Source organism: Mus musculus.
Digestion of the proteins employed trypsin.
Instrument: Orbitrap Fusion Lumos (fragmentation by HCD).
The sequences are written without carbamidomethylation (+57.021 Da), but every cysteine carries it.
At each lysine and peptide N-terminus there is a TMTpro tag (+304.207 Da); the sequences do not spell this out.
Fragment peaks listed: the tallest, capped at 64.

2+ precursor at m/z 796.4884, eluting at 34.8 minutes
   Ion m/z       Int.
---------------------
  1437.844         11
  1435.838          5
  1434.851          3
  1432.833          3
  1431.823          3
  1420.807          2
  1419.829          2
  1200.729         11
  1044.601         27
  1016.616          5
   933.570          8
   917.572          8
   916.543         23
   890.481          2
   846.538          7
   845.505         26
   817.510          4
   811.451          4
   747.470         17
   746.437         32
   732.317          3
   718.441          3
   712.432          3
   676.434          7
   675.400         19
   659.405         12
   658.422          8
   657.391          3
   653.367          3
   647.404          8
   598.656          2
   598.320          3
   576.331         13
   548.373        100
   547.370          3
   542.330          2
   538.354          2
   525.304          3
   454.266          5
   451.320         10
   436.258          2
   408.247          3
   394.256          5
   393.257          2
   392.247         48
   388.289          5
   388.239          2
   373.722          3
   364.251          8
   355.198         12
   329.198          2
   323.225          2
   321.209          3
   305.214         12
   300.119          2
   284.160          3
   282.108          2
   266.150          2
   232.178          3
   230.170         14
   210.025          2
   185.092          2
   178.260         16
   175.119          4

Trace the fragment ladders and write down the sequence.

Neutral precursor mass: 1590.962 Da, from m/z 796.4884 at charge 2+.

y ladder, read from the C-terminal end, beginning with water plus a proton (19.018):
y1 451.320: +432.302 = K(+304.21)
y2 548.373: +97.053 = P
y3 676.434: +128.061 = Q
y4 747.470: +71.036 = A
y5 846.538: +99.068 = V
y6 917.572: +71.034 = A
y? 1200.729: +283.157 = an open gap
Final y -> MH+: 391.24 = S with the terminal +304.21

b fragments, read from the N-terminus, starting with one proton (1.007):
b1 392.247: +391.240 = S with the terminal +304.21
b3 576.331: +184.084 = a gap that could be P + S
b4 675.400: +99.069 = V
b5 746.437: +71.037 = A
b6 845.505: +99.068 = V
b7 916.543: +71.038 = A
b8 1044.601: +128.058 = Q
(MH+ - H2O) less the final b ion: 529.36 = a gap that could be K(+304.21) + P

Together the steps give S<gap 184.084>VAVAQPK, with each open stretch written as its mass.

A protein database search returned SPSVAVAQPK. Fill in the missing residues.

The gap of 184.084 is PS, calculated 184.085.
Whole peptide: calculated 1590.959 Da, measured 1590.962.

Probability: 99%
Ions assigned: [(185.092, "int. PS"), (266.150, "int. PSV-H2O"), (284.160, "int. PSV"), (305.214, "tag ion"), (355.198, "int. PSVA"), (364.251, "a1"), (392.247, "b1"), (451.320, "y1"), (454.266, "int. PSVAV"), (525.304, "int. PSVAVA"), (548.373, "y2"), (576.331, "b3"), (647.404, "a4"), (657.391, "b4-H2O"), (658.422, "y3-H2O"), (659.405, "y3-NH3"), (675.400, "b4"), (676.434, "y3"), (718.441, "a5"), (746.437, "b5"), (747.470, "y4"), (817.510, "a6"), (845.505, "b6"), (846.538, "y5"), (916.543, "b7"), (917.572, "y6"), (1044.601, "b8"), (1200.729, "y9")]